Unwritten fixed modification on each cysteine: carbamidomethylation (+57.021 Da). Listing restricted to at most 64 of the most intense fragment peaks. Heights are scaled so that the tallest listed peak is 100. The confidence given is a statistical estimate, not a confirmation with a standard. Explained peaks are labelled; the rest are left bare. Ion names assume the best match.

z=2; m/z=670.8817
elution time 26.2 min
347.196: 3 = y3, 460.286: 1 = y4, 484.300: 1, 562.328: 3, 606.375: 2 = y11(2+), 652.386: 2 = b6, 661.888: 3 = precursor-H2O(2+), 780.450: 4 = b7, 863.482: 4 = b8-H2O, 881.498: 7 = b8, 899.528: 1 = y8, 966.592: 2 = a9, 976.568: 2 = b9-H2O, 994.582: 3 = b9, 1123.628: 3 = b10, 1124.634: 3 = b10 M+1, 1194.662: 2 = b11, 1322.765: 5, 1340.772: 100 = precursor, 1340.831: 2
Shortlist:
* EGRVPLQTIEAK	confident, 99%
Formula: C58H101N17O19; Mass error: +2.1 ppm; Explained intensity: 93%; Protein match: Small ribosomal subunit protein uS3c (rps3, P56798); Protein positions: 181-192; Taxon: Arabidopsis thaliana; Order not shown by the fragments: G2-V4, P5-L6

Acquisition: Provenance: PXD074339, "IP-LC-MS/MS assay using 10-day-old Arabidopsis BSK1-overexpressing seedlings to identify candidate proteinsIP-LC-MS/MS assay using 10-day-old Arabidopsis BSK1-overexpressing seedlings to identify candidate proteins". The sample material stems from Arabidopsis thaliana. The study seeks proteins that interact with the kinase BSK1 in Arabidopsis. Sample details: material: seedlings; time: 10 days; extract: anti-GFP immunoprecipitation. The sample was digested using trypsin. Precursors were fragmented using CID; instrument: timsTOF Pro.